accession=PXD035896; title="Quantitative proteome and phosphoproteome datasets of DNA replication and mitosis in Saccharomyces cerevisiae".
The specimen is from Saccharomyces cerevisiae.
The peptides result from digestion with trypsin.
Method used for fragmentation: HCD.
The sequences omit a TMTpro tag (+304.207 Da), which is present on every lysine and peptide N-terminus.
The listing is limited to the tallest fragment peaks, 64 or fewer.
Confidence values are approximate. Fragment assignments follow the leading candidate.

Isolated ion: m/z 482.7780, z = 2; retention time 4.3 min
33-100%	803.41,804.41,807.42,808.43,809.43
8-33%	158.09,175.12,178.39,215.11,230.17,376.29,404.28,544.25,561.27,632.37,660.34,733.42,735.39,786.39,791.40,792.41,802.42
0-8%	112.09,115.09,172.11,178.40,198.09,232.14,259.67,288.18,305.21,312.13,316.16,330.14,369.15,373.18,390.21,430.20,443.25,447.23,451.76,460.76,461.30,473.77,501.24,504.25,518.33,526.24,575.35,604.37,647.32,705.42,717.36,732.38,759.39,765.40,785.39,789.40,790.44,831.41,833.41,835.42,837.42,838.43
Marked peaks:
175.12: y1
232.14: y2
390.21: y4
447.23: y5
504.25: y6
561.27: y7
404.28: b1
461.30: b2
518.33: b3
575.35: b4
632.37: b5
733.42: b6
790.44: b7
158.09: y1-NH3
215.11: y2-NH3
316.16: y3-NH3
373.18: y4-NH3
430.20: y5-NH3
544.25: y7-NH3
376.29: a1
604.37: a5
705.42: a6
473.77: precursor-H2O^2+
112.09: imm. R-NH3
305.21: whole tag
ID: VGGGGTGR (high, 99%)
Theoretical neutral mass: 963.5422 Da; Share of listed intensity explained: 25%; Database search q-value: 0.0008; Precursor neutral mass: 963.541 Da